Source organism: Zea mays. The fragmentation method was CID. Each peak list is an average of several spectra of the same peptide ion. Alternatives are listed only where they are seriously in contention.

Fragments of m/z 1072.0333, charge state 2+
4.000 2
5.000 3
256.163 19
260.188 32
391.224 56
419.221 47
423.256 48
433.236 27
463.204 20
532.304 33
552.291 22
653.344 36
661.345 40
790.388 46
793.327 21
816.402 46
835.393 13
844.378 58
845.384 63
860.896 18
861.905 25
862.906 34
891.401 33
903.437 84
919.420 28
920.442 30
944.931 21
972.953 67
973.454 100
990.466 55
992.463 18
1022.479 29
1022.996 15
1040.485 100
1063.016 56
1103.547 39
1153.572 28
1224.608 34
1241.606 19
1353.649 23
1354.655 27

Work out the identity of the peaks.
{"y2 +LK": 260.188, "y3 +Y": 423.256, "y4 +E": 552.291, "y5 +T": 653.344, "y6 +Y": 816.402, "y7 +S": 903.437, "y8 +H": 1040.485, "y9 +I": 1153.572, "y10 +A": 1224.608, "y11 +E": 1353.649, "y14^2 +LEE": 862.906, "y16^2 +GY": 972.953, "y17^2 +V": 1022.479, "b3 +VVG": 256.163, "b4 +Y": 419.221, "b5 +L": 532.304, "b6 +E": 661.345, "b7 +E": 790.388, "b8 +E": 919.420, "b9 +A": 990.466, "b10 +I": 1103.547, "b15^2": 860.896, "a4": 391.224, "p-H2O^2": 1063.016, "VGYL internal": 433.236, "y16^2 iso1": 973.454, "y17^2 iso1": 1022.996, "y11 iso1": 1354.655}

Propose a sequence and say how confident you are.
VVGYLEEEAIHSYTEYLK
Estimated confidence: 0.99
Alternatives: none

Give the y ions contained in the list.
y2, y3, y4, y5, y6, y7, y8, y9, y10, y11, y14, y16 and y17.

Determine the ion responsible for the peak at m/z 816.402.
You are looking at y6 at m/z 816.402, which corresponds to the last 6 residues (YTEYLK), charge 1+.

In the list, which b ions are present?
b3, b4, b5, b6, b7, b8, b9, b10 and b15.